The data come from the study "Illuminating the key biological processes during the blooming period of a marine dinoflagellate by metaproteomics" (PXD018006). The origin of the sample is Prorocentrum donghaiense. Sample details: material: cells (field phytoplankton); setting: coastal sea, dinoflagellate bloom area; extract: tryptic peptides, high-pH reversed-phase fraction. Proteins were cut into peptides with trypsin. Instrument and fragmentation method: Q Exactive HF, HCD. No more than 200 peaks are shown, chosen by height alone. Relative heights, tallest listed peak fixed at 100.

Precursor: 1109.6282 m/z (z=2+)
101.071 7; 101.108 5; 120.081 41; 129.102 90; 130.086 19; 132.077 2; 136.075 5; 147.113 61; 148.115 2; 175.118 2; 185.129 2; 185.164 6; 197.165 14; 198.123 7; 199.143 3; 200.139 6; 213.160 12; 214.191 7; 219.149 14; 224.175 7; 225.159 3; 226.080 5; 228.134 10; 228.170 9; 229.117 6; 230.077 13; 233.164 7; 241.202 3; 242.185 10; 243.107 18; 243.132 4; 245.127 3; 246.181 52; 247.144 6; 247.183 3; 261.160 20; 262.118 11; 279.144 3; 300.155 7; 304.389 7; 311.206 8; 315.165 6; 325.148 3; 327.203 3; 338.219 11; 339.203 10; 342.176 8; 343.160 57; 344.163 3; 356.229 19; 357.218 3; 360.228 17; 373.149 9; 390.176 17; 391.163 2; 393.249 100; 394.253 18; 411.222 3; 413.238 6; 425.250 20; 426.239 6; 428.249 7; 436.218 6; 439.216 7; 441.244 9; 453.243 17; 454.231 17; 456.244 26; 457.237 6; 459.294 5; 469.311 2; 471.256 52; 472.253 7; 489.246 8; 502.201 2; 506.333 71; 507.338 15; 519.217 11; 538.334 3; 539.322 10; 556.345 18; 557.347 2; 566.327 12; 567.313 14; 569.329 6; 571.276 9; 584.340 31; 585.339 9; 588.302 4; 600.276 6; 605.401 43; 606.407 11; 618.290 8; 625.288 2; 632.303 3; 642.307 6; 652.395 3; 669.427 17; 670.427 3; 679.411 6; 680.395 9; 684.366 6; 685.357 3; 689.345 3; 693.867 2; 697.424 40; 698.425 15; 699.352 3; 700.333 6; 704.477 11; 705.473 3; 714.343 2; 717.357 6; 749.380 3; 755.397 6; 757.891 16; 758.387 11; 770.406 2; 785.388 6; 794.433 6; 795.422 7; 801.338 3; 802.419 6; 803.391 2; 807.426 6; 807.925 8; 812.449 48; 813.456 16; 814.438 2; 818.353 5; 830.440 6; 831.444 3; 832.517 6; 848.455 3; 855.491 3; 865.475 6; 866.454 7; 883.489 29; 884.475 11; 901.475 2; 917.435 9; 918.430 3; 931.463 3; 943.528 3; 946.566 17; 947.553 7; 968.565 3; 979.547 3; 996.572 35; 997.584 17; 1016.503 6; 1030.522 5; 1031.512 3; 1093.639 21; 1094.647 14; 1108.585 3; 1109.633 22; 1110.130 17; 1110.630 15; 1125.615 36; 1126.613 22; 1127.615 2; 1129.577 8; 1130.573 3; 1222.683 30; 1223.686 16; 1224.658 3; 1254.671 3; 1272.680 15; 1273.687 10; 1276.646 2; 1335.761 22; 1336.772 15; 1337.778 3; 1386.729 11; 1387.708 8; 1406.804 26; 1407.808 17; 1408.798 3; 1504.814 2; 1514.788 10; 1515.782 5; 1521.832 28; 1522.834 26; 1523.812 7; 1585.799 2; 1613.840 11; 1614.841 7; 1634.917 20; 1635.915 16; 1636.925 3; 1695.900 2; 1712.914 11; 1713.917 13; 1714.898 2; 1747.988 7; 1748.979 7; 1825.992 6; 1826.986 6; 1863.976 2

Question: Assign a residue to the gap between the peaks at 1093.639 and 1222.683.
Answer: A residue mass of 129.043, that of glutamate (E), matches the observed gap of 129.044.

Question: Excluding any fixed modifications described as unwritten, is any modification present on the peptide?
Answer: Modifications to report: none.

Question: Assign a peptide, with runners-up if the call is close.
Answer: KLNDLLDALEFNQVVIFVK
Chance of being right: 0.99

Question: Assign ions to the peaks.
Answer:
393.249: y3
129.102: y1-H2O
506.333: y4
147.113: y1
343.160: int(LND)
471.256: b4
246.181: y2
812.449: b7
605.401: y5
120.081: immonium F
697.424: b6
1125.615: b10
996.572: b9
584.340: b5
1222.683: y10
883.489: b8
1521.832: y13
1406.804: y12
1522.834: y13+i
456.244: int(LNDL)
1335.761: y11
1109.633: prec²⁺
1126.613: b10+i
1093.639: y9
261.160: int(IF)
1634.917: y14
130.086: y1-NH3
356.229: b3
394.253: y3+i
556.345: a5
243.107: int(NQ)
997.584: b9+i
454.231: b4-NH3
390.176: int(FNQ)
453.243: b4-H2O
1407.808: y12+i
360.228: int(VIF)
669.427: a6
1110.130: prec²⁺+i
946.566: y8
813.456: b7+i
1635.915: y14+i
757.891: b13²⁺
1223.686: y10+i
507.338: y4+i
1336.772: y11+i
1110.630: prec²⁺+2i
1272.680: b11
698.425: b6+i
567.313: b5-NH3
219.149: int(FV-CO)
1094.647: y9+i
230.077: int(ND)
1713.917: b15+i
566.327: b5-H2O
213.160: int(VI)
704.477: y6
758.387: b13²⁺+i
338.219: b3-H2O
519.217: int(EFNQ)
606.407: y5+i
1613.840: b14
1386.729: b12
1712.914: b15
262.118: int(FN)
1514.788: b13
339.203: b3-NH3
242.185: b2
228.134: int(LN)
1273.687: b11+i
680.395: b6-NH3
585.339: b5+i
228.170: y2-H2O
441.244: int(NQVV)
373.149: int(EFN-H2O)
489.246: int(FNQV)
342.176: int(NQV)
807.925: b14²⁺+i
101.071: immonium Q
1747.988: y15
795.422: b7-NH3
866.454: b8-NH3
1614.841: b14+i
233.164: int(IF-CO)
224.175: b2-H2O
1748.979: y15+i
300.155: int(LDA)
214.191: a2
807.426: b14²⁺
794.433: b7-H2O
1826.986: b16+i
1825.992: b16
679.411: b6-H2O
185.164: int(VI-CO)
229.117: int(DL)
247.144: int(FV)
865.475: b8-H2O
413.238: int(LLDA)
200.139: int(LN-CO)
1515.782: b13+i
459.294: int(VVIF)
101.108: a1
243.132: int(LE)
685.357: b12-NH3²⁺
979.547: b9-NH3
199.143: int(VV)
344.163: int(LND)+i
327.203: int(QVV)
855.491: a8
1636.925: y14+2i
749.380: b13-NH3²⁺
848.455: b15-NH3²⁺
670.427: a6+i
247.183: y2+i
1337.778: y11+2i
1254.671: b11-H2O
225.159: b2-NH3
1695.900: b15-NH3
148.115: y1+i
391.163: int(EFN)
1504.814: y13-NH3
1127.615: b10+2i
693.867: b12²⁺
185.129: int(AL)
557.347: a5+i

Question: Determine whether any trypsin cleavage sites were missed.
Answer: Uncut after K1; total 1.

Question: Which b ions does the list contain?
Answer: b2, b3, b4, b5, b6, b7, b8, b9, b10, b11, b12, b13, b14, b15 and b16.